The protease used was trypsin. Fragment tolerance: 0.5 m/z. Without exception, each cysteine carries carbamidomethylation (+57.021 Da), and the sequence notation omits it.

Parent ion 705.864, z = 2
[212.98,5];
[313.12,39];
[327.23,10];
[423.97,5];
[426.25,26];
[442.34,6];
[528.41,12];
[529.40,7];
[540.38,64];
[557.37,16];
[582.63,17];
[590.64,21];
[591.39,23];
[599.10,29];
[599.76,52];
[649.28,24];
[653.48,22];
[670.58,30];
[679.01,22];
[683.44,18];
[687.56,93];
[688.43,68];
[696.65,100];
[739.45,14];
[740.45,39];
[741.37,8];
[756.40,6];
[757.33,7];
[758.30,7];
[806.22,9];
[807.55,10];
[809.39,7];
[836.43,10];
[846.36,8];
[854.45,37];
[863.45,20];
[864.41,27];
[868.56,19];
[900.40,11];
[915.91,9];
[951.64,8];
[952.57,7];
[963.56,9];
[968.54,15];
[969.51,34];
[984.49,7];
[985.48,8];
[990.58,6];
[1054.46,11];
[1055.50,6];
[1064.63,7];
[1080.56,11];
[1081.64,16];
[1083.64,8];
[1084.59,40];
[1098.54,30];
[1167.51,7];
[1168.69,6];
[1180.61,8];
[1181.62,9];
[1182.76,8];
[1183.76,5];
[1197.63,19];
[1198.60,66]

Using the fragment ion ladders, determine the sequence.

Precursor (2+) at m/z 705.864: neutral mass 1409.713 Da.

The y ions, taken from the C-terminus, build up from water plus a proton (19.018):
y 313.12: +294.10 = a gap that may be F + F, or F + M(+15.99), or M + Y, or M(+15.99) + M(+15.99) (this step gives no order)
y 426.25: +113.13 = L/I
y 540.38: +114.13 = N
y 653.48: +113.10 = L/I
y 740.45: +86.97 = S
y 854.45: +114.00 = N
y 969.51: +115.06 = D
y 1084.59: +115.08 = D
y 1198.60: +114.01 = N
Remainder from the last y ion to MH+: 212.12 = a gap that may be D + P, or L/I + V (this step gives no order)

b series from the N-terminal end, starting value H+ (1.007):
b 327.23: +326.22 = possibly Y + Y
b 442.34: +115.11 = D
b 557.37: +115.03 = D
b 758.30: +200.93 = a gap that may be N + S (this step gives no order)
b 985.48: +227.18 = a gap that may be A + R, or K/Q + V, or L/I + N (this step gives no order)
b 1098.54: +113.06 = L/I
Step from the last b ion to MH+ less water: 294.17 = a gap that may be F + F, or F + M(+15.99), or M + Y, or M(+15.99) + M(+15.99) (this step gives no order)

Partial sequence: (212.12 Da)NDDNSLNL(294.10 Da). Mass does not tell L from I, so L stands for either.

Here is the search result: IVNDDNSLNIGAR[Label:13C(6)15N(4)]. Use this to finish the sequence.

IV weighs 212.152, for the gap of 212.12.
GAR[Label:13C(6)15N(4)] weighs 294.168, for the gap of 294.10.
The whole peptide comes to 1409.714 Da, against 1409.713 measured.

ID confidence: near certain, 99%
Annotated peaks: 696.65 precursor-H2O++, 1198.60 y11, 540.38 y5, 599.76 y11++, 1084.59 y10, 313.12 y3, 740.45 y7, 854.45 y8, 969.51 y9, 1098.54 b10, 426.25 y4, 649.28 y12++, 653.48 y6, 557.37 b5, 968.54 b9-NH3, 1080.56 b10-H2O, 836.43 y8-H2O, 327.23 b3, 1181.62 y11-NH3, 951.64 y9-H2O, 1180.61 y11-H2O, 985.48 b9, 1182.76 y11-NH3 M+1, 758.30 b7, 442.34 b4